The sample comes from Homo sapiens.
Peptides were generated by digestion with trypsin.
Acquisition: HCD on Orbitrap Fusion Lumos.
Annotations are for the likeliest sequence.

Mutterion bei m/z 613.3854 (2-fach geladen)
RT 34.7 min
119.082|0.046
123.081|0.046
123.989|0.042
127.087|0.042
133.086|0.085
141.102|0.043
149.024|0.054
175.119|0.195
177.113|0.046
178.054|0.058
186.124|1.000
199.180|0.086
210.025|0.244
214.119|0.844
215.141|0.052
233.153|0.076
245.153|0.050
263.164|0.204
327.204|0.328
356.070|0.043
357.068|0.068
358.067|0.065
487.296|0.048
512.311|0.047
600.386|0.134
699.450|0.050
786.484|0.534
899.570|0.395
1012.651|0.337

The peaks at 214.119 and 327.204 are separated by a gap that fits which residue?
gap=113.085; residue=leucine or isoleucine (L/I); residue mass=113.084

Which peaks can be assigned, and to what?
175.119: y(1), 487.296: y(4), 600.386: y(5), 699.450: y(6), 786.484: y(7), 899.570: y(8), 1012.651: y(9), 214.119: b(2), 327.204: b(3), 186.124: a(2)

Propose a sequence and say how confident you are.
NVLISVLQAIR
ID confidence: near certain